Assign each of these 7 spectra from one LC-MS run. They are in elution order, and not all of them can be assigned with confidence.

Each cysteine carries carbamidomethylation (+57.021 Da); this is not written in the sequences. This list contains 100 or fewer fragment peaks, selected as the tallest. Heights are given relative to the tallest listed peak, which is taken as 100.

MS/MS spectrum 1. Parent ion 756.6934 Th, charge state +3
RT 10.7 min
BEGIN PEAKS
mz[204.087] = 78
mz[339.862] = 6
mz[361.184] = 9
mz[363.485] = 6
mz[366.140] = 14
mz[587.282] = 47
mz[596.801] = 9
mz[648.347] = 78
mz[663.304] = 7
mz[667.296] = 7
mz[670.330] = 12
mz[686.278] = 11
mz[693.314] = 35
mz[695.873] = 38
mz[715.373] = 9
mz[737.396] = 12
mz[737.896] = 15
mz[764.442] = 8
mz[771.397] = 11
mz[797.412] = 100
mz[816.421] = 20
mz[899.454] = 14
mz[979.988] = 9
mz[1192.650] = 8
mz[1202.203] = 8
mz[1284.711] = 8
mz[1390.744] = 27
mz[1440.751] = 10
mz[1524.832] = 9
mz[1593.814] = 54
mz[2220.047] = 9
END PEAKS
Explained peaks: 361.184 (y_3); 587.282 (y_5); 715.373 (y_6); 816.421 (y_7); 596.801 (y_10^2); 204.087 (HexNAc oxonium); 366.140 (HexHexNAc oxonium); 695.873 (Y0^2); 797.412 (Y1^2); 1390.744 (Y0); 1593.814 (Y1)
Best candidate: VVYNVTKPEGER carrying about 876 Da of N-glycan of unsettled composition, taking the precursor as the M+1 isotope peak
ID confidence: very likely

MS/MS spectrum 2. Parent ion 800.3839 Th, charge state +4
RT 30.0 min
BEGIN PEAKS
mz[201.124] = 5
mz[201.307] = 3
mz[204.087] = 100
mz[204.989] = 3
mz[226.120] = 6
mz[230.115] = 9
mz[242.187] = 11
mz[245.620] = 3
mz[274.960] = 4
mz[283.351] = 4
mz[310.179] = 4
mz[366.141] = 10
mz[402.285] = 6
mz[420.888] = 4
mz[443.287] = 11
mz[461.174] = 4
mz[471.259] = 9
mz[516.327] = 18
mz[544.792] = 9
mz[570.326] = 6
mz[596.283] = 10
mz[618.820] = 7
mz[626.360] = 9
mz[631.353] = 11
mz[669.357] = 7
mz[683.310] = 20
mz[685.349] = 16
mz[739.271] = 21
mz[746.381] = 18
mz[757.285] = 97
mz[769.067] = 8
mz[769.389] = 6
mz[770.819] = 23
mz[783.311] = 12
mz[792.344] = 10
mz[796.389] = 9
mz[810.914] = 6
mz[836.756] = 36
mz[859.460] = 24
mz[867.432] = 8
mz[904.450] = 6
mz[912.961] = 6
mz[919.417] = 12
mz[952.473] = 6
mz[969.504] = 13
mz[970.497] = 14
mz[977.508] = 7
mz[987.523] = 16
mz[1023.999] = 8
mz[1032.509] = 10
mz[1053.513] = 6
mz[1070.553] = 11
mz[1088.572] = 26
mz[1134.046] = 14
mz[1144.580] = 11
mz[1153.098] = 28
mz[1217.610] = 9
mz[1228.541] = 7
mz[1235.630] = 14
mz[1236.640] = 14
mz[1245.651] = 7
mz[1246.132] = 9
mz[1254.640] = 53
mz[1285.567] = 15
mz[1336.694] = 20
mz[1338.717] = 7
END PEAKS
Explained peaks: 402.285 (y_3); 516.327 (y_4); 631.353 (y_5); 746.381 (y_6); 859.460 (y_7); 987.523 (y_8); 1088.572 (y_9); 544.792 (y_9^2); 1235.630 (y_10); 1336.694 (y_11); 810.914 (y_14^2); 1032.509 (y_19^2); 242.187 (b_2); 471.259 (b_5); 570.326 (b_6); 685.349 (b_7); 969.504 (b_10); 1070.553 (b_11); 1217.610 (b_12); 970.497 (y_8-NH3); 1023.999 (y_19-NH3^2); 1053.513 (b_11-NH3); 204.087 (HexNAc oxonium); 366.141 (HexHexNAc oxonium); 769.067 (Y0^3); 836.756 (Y1^3); 904.450 (Y2^3); 1153.098 (Y0^2); 1254.640 (Y1^2); 230.115 (int(TQ)); 1236.640 (y_10 13C)
Best candidate: LKGGDVDGN(HexNAc2Hex3)ITFTQLDDNKVR via the M+1 peak
ID confidence: very likely
Monoisotopic mass: 3196.4882 Da; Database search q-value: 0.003

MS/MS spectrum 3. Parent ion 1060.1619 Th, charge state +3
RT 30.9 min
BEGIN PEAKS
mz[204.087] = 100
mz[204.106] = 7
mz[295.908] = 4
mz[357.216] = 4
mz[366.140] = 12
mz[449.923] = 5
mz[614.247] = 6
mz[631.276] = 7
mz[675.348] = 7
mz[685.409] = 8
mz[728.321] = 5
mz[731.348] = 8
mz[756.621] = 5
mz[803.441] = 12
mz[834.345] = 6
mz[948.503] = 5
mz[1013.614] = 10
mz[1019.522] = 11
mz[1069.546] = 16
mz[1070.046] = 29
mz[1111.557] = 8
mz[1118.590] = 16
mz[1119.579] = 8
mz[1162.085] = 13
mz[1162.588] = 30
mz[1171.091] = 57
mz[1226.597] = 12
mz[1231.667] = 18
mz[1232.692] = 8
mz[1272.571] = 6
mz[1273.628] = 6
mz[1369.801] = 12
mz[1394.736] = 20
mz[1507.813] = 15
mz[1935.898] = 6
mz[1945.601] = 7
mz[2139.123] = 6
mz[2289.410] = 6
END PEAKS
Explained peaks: 675.348 (y_5); 803.441 (y_6); 1019.522 (y_8); 1118.590 (y_9); 1231.667 (y_10); 1394.736 (y_11); 1507.813 (y_12); 631.276 (b_6); 1119.579 (b_10); 614.247 (b_6-NH3); 204.087 (HexNAc oxonium); 366.140 (HexHexNAc oxonium); 1069.546 (Y0^2); 1171.091 (Y1^2); 1070.046 (Y0^2 13C)
Best candidate: ENSSNVLYIVTDKHEVYK, glycosylated (about 1038 Da of glycan, composition uncertain), taking the precursor as the M+2 isotope peak
ID confidence: very likely

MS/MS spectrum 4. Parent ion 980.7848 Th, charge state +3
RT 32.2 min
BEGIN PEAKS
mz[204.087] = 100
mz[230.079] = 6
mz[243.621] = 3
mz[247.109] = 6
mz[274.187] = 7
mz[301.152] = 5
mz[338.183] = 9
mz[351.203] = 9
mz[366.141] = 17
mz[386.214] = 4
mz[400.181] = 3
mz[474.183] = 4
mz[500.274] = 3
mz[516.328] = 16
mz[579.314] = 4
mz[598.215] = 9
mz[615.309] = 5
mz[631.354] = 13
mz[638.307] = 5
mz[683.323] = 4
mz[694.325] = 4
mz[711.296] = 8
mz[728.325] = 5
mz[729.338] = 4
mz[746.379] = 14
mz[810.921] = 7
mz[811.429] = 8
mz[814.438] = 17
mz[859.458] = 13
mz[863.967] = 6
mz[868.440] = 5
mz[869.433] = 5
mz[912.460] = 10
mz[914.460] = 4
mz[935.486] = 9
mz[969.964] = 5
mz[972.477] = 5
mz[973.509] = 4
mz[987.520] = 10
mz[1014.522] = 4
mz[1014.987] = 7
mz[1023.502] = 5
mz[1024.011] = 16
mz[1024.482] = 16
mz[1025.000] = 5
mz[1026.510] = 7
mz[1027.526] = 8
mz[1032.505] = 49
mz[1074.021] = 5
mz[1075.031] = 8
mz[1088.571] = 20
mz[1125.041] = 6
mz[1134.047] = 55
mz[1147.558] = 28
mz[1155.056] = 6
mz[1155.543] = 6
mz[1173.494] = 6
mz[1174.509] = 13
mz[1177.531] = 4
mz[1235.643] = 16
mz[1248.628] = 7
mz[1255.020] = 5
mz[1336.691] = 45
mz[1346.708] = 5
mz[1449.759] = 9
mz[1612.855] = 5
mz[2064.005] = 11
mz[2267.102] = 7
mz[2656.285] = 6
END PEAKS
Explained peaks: 274.187 (y_2); 516.328 (y_4); 631.354 (y_5); 746.379 (y_6); 859.458 (y_7); 987.520 (y_8); 1088.571 (y_9); 1235.643 (y_10); 1336.691 (y_11); 1449.759 (y_12); 810.921 (y_14^2); 868.440 (y_15^2); 230.079 (b_3); 728.325 (b_8); 598.215 (b_7-NH3); 711.296 (b_8-NH3); 204.087 (HexNAc oxonium); 366.141 (HexHexNAc oxonium); 1032.505 (Y0^2); 1134.047 (Y1^2); 2064.005 (Y0); 2267.102 (Y1); 400.181 (int(DGNI)); 811.429 (y_14^2 13C)
Best candidate: GGDVDGNITFTQLDDNKVR plus an N-glycan near 876 Da; its composition is open
ID confidence: very likely

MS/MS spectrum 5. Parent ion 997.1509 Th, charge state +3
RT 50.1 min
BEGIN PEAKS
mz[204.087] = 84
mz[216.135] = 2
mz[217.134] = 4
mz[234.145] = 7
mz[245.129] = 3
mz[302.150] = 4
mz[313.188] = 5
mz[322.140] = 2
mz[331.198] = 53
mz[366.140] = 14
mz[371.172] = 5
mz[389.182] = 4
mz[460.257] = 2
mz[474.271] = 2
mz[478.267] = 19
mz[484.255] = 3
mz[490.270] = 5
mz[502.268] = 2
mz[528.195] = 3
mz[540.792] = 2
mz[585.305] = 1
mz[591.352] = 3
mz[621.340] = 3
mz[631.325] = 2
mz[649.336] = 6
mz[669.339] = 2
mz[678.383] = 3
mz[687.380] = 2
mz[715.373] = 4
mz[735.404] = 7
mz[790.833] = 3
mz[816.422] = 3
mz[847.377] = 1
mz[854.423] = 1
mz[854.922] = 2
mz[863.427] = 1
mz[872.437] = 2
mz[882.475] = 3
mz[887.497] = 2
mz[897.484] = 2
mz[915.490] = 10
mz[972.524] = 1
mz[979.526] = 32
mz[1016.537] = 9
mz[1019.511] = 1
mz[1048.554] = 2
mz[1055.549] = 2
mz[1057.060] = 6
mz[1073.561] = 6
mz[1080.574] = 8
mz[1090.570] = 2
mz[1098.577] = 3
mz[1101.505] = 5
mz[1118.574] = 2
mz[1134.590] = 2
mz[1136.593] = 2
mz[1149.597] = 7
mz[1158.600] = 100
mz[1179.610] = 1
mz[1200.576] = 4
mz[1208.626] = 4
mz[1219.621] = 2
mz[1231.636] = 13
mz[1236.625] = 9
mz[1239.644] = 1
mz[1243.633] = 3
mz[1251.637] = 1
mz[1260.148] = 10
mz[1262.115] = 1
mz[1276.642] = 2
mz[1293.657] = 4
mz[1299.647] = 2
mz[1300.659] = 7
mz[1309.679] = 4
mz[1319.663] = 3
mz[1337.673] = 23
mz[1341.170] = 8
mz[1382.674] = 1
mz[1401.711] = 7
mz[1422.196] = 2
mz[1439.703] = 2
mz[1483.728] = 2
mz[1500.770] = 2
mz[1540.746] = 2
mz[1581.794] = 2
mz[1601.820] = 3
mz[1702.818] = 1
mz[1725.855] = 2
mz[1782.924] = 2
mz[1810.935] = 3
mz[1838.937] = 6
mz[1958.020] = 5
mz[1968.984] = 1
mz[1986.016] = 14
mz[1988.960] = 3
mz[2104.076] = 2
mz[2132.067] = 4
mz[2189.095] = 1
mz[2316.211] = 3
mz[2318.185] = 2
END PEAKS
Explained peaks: 234.145 (y_2); 331.198 (y_3); 478.267 (y_4); 591.352 (y_5); 678.383 (y_6); 735.404 (y_7); 882.475 (y_8); 979.526 (y_9); 490.270 (y_9^2); 1080.574 (y_10); 540.792 (y_10^2); 1243.633 (y_11); 1300.659 (y_12); 1401.711 (y_13); 1500.770 (y_14); 1601.820 (y_15); 1134.590 (b_10); 1231.636 (b_11); 1782.924 (b_16); 216.135 (y_2-H2O); 313.188 (y_3-H2O); 460.257 (y_4-H2O); 1810.935 (y_17-H2O); 204.087 (HexNAc oxonium); 366.140 (HexHexNAc oxonium); 528.195 (Hex2HexNAc oxonium); 1057.060 (Y0^2); 1158.600 (Y1^2); 1260.148 (Y2^2); 1341.170 (Y3^2); 1422.196 (Y4^2); 2316.211 (Y1); 217.134 (int(PF-CO)); 245.129 (int(PF)); 302.150 (int(PFG)); 322.140 (int(TGY)); 389.182 (int(PFGS)); 502.268 (int(PFGSL)); 649.336 (int(PFGSLF))
Best candidate: RQN(HexNAc2Hex2Fuc1)ITVTGYTPFGSLFPSK
ID confidence: very likely
Monoisotopic mass: 2988.4227 Da; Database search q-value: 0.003

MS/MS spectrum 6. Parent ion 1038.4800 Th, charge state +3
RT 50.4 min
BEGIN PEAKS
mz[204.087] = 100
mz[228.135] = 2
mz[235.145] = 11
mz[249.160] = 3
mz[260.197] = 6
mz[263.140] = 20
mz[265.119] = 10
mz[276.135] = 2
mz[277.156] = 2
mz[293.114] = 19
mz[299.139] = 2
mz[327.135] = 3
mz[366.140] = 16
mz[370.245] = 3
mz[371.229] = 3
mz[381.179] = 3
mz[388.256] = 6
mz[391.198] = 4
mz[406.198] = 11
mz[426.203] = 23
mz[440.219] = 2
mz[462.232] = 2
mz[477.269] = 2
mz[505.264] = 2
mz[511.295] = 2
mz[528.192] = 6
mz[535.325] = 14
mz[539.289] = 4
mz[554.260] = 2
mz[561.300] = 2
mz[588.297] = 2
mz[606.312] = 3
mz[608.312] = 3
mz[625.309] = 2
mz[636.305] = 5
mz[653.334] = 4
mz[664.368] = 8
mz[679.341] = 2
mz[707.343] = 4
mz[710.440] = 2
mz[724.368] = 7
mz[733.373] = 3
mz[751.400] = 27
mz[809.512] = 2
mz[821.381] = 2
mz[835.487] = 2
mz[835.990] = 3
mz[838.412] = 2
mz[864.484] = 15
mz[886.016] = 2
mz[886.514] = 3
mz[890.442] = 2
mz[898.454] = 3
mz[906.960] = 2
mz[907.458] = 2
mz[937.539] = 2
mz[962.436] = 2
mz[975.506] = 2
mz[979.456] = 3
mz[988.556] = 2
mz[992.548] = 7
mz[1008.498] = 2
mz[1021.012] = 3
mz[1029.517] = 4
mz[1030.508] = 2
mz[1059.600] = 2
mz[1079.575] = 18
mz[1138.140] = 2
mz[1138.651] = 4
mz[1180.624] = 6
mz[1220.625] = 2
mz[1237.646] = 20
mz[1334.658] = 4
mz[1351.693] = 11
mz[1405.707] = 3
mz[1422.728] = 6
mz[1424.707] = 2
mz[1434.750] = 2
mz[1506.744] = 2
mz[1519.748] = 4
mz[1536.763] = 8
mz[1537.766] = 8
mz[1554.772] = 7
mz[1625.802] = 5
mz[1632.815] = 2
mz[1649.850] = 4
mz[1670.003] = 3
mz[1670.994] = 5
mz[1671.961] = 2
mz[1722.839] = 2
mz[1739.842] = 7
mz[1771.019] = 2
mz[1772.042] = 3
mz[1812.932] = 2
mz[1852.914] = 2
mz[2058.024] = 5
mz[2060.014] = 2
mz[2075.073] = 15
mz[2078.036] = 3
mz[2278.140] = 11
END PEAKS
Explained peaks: none
Best candidate: no confident match

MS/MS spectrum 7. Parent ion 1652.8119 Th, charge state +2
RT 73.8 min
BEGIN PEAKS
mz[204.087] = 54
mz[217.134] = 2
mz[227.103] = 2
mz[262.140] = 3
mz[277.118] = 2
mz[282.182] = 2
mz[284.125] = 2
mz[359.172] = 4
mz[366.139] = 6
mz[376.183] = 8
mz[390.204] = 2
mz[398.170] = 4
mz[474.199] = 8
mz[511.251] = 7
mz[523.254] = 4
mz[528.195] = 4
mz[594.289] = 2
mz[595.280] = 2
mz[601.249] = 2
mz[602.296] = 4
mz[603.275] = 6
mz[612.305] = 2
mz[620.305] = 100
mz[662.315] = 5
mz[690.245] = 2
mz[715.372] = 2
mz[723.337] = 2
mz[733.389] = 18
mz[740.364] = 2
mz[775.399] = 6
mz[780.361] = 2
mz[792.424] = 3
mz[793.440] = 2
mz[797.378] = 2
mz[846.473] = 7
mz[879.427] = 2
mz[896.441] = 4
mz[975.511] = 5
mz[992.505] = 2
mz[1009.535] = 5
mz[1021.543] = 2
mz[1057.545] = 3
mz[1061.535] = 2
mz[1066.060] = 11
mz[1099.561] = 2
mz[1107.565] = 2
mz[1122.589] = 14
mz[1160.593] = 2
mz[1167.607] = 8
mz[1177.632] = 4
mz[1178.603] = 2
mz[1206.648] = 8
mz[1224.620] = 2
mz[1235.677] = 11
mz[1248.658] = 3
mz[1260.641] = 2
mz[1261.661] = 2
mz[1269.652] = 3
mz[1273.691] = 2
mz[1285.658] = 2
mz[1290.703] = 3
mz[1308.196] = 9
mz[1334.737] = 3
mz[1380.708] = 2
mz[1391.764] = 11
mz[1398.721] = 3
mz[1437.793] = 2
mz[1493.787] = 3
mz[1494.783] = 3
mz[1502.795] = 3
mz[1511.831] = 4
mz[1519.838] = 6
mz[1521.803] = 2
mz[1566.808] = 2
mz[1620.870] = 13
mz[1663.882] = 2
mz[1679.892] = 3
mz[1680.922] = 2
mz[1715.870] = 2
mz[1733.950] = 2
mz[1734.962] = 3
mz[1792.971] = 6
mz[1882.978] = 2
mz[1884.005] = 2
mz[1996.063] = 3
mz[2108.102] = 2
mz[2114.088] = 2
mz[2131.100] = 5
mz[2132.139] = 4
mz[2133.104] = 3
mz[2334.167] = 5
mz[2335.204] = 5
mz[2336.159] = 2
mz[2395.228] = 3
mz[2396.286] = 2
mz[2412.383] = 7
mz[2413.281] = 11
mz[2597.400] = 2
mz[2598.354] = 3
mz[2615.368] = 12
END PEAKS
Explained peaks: 262.140 (y_2); 376.183 (y_3); 523.254 (y_4); 620.305 (y_5); 733.389 (y_6); 846.473 (y_7); 975.511 (y_8); 1122.589 (y_9); 1235.677 (y_10); 1334.737 (y_11); 1391.764 (y_12); 1519.838 (y_13); 1620.870 (y_14); 1733.950 (y_15); 2131.100 (y_19); 1066.060 (y_19^2); 282.182 (b_3); 792.424 (b_8); 1021.543 (b_10); 1177.632 (b_12); 1290.703 (b_13); 1437.793 (b_14); 1566.808 (b_15); 1679.892 (b_16); 1792.971 (b_17); 602.296 (y_5-H2O); 603.275 (y_5-NH3); 715.372 (y_6-H2O); 1502.795 (y_13-NH3); 2114.088 (y_19-NH3); 1057.545 (y_19-NH3^2); 662.315 (b_7-NH3); 775.399 (b_8-NH3); 1061.535 (b_11-NH3); 1160.593 (b_12-NH3); 1273.691 (b_13-NH3); 2133.104 (b_20-H2O); 204.087 (HexNAc oxonium); 366.139 (HexHexNAc oxonium); 528.195 (Hex2HexNAc oxonium); 1206.648 (Y0^2); 1308.196 (Y1^2); 2615.368 (Y1); 227.103 (int(PE)); 277.118 (int(FE)); 284.125 (int(PEG)); 359.172 (int(PFN)); 390.204 (int(IFE)); 398.170 (int(PEGN)); 474.199 (int(PFND)); 511.251 (int(PEGNI)); 1734.962 (y_15 13C)
Best candidate: APIPEGN(HexNAc2Hex3)ITQGVIFELLPFNDK
ID confidence: very likely
Monoisotopic mass: 3303.5909 Da; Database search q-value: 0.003

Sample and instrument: The sample material stems from Galleria mellonella. Experimental condition: material: saliva; time: larva; medium: beeswax. Digestion was done with trypsin. The peptides were measured on Q Exactive HF.